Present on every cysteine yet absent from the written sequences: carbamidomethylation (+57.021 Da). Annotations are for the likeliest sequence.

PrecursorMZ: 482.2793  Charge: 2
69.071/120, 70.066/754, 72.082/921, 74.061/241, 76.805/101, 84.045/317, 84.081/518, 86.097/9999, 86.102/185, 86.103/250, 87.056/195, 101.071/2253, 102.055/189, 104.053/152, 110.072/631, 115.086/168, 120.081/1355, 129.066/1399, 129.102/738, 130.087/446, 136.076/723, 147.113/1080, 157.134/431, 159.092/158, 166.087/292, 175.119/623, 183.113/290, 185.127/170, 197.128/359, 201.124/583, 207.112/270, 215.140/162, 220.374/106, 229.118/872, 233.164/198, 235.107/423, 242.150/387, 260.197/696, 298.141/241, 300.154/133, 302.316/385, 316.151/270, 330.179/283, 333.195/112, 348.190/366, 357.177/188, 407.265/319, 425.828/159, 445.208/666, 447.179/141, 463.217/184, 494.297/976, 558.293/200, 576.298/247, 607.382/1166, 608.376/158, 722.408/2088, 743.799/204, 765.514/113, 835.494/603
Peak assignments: {"y1 +K": 147.113, "y2 +I": 260.197, "y3 +F": 407.265, "y4 +S": 494.297, "y5 +L": 607.382, "y6 +D": 722.408, "y7 +L": 835.494, "b2 +GA": 129.066, "b3 +L": 242.150, "b4 +D": 357.177, "y1-H2O": 129.102, "y1-NH3": 130.087, "a2": 101.071, "int. AL-CO": 157.134, "int. LS-H2O": 183.113, "int. AL": 185.127, "int. LS": 201.124, "int. SF-CO": 207.112, "int. LD": 229.118, "int. SF": 235.107, "int. DLS-H2O": 298.141, "int. ALD": 300.154, "int. DLS": 316.151, "int. LSF-H2O": 330.179, "int. LSF": 348.190, "int. DLSF": 463.217, "Imm-K-NH3": 84.081, "Imm-L/I": 86.097, "Imm-F": 120.081}
Peptide call: GALDLSFIK, probability 99%
Mods: none
Calculated mass: 962.5437 Da
Mass error: +0.4 ppm
Intensity explained: 76%
Bond coverage: 7 of 8
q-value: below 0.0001
Neutral mass: 962.544 Da
Residues whose order the peaks leave open: G1-A2

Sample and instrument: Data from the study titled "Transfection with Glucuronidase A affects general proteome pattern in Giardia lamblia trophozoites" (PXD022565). Sample organism: Giardia duodenalis assemblage B. The peptides result from digestion with trypsin. For these measurements the instrument was Q Exactive HF and fragmentation was done by HCD.